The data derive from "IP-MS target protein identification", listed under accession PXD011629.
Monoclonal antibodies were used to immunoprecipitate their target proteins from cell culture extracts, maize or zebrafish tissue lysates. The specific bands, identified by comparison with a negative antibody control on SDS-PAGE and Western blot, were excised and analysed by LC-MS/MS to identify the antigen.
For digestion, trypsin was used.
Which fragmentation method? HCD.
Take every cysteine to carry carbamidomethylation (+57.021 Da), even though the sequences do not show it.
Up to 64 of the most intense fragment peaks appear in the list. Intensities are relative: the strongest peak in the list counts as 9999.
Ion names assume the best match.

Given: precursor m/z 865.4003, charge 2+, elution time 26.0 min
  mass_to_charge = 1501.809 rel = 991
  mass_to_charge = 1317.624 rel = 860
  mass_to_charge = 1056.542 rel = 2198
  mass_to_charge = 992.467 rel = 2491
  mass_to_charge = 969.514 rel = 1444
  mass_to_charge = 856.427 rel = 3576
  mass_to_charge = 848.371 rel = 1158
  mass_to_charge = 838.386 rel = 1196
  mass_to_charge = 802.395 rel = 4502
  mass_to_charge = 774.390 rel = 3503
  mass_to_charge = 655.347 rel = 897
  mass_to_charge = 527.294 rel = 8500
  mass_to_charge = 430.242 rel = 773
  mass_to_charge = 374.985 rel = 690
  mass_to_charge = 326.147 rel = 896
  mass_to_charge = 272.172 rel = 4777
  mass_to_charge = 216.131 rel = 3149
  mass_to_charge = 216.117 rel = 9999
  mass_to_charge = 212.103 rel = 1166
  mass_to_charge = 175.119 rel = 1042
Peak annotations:
175.119  y1
212.103  internal PN
272.172  y2
326.147  internal PNN
430.242  y4
527.294  y5
655.347  y6
856.427  y8
969.514  y9
1056.542  y10
1317.624  y12
What it could be: {"NSPNNM[Oxidation]SLSNQPGTPR": "99%"}
Bond coverage: 9 of 15
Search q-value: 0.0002
Source protein: Single-stranded DNA-binding protein 2 (SSBP2, P81877)
Species: Homo sapiens